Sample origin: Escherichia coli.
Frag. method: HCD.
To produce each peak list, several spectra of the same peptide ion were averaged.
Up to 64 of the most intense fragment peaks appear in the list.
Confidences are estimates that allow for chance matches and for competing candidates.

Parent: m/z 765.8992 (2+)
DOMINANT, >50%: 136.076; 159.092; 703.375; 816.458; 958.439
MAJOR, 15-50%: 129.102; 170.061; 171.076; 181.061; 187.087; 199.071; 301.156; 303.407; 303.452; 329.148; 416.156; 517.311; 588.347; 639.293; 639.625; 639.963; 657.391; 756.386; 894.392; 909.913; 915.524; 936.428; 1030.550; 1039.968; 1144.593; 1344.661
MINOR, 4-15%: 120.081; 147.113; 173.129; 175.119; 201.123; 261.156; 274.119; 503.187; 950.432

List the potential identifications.
1. ISWNDVIDAGATLR (confidence 99%)

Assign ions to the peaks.
159.09 W immonium; 173.13 a2; 175.12 y1; 201.12 b2; 301.16 AGAT internal; 329.15 NDV internal; 416.16 WND internal; 503.19 SWND internal; 517.31 y5; 588.35 y6; 703.38 y7; 816.46 y8; 915.52 y9; 1030.55 y10; 1144.59 y11

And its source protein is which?
Poly-beta-1,6-N-acetyl-D-glucosamine export protein (pgaA, P69434), residues 770 to 783.

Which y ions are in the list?
y1, y5, y6, y7, y8, y9, y10 and y11.